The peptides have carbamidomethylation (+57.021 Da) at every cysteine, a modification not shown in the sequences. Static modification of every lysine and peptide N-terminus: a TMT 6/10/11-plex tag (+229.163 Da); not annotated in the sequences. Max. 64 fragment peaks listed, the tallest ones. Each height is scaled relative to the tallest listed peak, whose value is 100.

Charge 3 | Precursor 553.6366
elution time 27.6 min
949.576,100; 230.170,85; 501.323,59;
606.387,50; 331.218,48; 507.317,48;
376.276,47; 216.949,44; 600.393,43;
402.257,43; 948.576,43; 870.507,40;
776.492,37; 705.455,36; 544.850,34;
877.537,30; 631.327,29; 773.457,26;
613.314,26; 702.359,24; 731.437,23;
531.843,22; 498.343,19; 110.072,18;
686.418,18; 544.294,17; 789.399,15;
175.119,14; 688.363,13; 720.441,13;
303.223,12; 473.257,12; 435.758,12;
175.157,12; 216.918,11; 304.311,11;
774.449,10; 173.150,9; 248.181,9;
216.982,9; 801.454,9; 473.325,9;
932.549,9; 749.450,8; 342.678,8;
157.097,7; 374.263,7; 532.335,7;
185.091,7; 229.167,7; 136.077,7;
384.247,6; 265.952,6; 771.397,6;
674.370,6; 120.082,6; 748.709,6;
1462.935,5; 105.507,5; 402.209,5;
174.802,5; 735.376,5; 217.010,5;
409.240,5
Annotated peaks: 175.119 is y1, 498.343 is y4, 686.418 is y6, 773.457 is y7, 870.507 is y8, 435.758 is y8++, 473.257 is b3, 544.294 is b4, 631.327 is b5, 702.359 is b6, 789.399 is b7, 613.314 is b5-H2O, 771.397 is b7-H2O, 674.370 is a6, 230.170 is tag ion
ID: GDAASASPSSTPLIR 99%
Backbone bonds with an ion: 9 of 14; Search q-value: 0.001; Precursor neutral mass: 1657.888 Da

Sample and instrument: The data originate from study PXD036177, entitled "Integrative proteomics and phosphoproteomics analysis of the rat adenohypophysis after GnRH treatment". The material is from Rattus norvegicus. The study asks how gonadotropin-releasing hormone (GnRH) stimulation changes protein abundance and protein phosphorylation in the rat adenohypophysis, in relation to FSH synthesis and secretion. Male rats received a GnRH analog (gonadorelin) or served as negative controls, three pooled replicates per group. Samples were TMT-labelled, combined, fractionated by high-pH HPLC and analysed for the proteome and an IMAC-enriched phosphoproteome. The sample: material: adenohypophysis; multiplexed conditions: negative control and GnRH (gonadorelin) treated. The digestion used trypsin. Instrument and fragmentation method: Q Exactive HF, HCD.